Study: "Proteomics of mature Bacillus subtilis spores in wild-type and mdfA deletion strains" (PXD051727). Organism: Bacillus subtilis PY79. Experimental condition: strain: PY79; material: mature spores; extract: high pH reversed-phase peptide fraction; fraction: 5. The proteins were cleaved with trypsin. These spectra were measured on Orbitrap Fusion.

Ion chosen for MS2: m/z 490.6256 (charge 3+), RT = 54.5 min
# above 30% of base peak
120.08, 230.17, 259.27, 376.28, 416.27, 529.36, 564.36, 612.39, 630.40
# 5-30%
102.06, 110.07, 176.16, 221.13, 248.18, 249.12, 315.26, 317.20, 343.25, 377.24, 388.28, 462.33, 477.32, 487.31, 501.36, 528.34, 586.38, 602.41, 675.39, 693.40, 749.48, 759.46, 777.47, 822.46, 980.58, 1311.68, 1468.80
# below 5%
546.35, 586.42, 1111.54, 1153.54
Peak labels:
376.28 → y1 +K(tmt)
477.32 → y2 +T
564.36 → y3 +S
693.40 → y4 +E
317.20 → b1 +(tmt)-S
416.27 → b2 +V
529.36 → b3 +I
630.40 → b4 +T
777.47 → b5 +F
546.35 → y3-H2O
675.39 → y4-H2O
822.46 → y5-H2O
612.39 → b4-H2O
759.46 → b5-H2O
388.28 → a2
501.36 → a3
602.41 → a4
749.48 → a5
221.13 → int TF-CO
249.12 → int TF
102.06 → immonium E
120.08 → immonium F
230.17 → intact tag
Best candidate: (tmt)-SVITFESTK(tmt) (high)
Modified residues: a TMT 6/10/11-plex tag on the N-terminus and a TMT 6/10/11-plex tag on K9
Elemental formula: C61[13C]8H114N12[15N]2O20
Theoretical neutral mass: 1468.8543 Da
Bonds covered: 8 of 8
From protein: Ribonuclease J2 (rnjB, O31760)
Location: 126-134
Species: Bacillus subtilis